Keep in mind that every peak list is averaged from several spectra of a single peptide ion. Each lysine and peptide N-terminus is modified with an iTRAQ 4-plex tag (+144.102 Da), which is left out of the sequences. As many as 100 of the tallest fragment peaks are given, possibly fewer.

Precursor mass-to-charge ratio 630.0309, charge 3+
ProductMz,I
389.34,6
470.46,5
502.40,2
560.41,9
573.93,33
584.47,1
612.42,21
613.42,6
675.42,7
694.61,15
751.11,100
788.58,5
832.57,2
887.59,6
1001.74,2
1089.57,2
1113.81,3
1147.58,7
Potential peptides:
1) AIQNLFEEGIQLPK (0.60)
Explained peaks: {"b9++": 573.93, "y4-NH3": 612.42, "y4-NH3 M+1": 613.42, "b11++": 694.61, "b12++": 751.11, "b8": 1089.57}

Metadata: Origin (species): Arabidopsis thaliana. MS2 fragmentation method: CID. Fragment masses are of low resolution, good to about 0.5 m/z.